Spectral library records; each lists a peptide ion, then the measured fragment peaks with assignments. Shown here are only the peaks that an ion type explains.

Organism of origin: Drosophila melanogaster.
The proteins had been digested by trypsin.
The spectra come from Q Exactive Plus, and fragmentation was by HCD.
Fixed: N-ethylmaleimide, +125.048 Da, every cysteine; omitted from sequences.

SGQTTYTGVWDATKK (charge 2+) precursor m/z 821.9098
129.103 46 y1-H2O
136.076 16 Imm-Y
145.061 18 b2
147.113 16 y1
212.103 14 int. QT-H2O
230.114 11 int. QT
273.120 49 b3
275.208 13 y2
356.157 19 b4-H2O
374.167 38 b4
376.255 12 y3
447.293 26 y4
457.205 32 b5-H2O
475.214 11 b5
562.319 18 y5
620.267 20 b6-H2O
685.851 27 y12++
721.311 11 b7-H2O
740.875 14 y13-H2O++
748.399 41 y6
749.880 11 y13++
812.904 51 precursor-H2O++
847.470 10 y7
904.490 79 y8
1005.538 100 y9
1168.601 95 y10
1269.650 72 y11
1370.697 53 y12
Confidence: secure, 99%

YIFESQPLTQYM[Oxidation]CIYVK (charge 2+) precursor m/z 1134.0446
215.139 13 int. LT
216.098 9 int. SQ
249.160 29 a2
277.118 31 int. FE
277.155 27 b2
364.150 8 int. FES
409.244 15 y3
424.223 15 b3
492.208 11 int. FESQ
525.270 11 a4
553.266 12 b4
768.360 12 b6
897.419 13 y6
1060.488 12 y7
1289.593 17 y9
1499.730 100 y11
1610.756 9 y12-NH3
1714.817 14 y13
Confidence: secure, 99%

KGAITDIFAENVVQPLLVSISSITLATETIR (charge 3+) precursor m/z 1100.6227
288.203 9 y2
324.228 25 int. PLL
389.250 13 y3
423.296 16 int. PLLV
518.294 23 y4
580.801 9 b11++
619.342 42 y5
630.336 20 b12++
679.868 10 b13++
690.378 49 y6
699.402 12 b7
743.901 12 b14++
803.466 29 y7
846.474 10 b8
848.966 14 b16++
849.474 21 b16++ 13C
904.510 77 y8
917.510 11 b9
955.046 16 b18++
989.557 15 b19-H2O++
1017.595 27 y9
1104.626 44 y10
1160.594 18 b11
1191.660 100 y11
1259.662 27 b12
1304.745 23 y12
1358.734 41 b13
1391.779 62 y13
1486.792 83 b14
1490.843 38 y14
1814.070 30 y17
Confidence: secure, 99%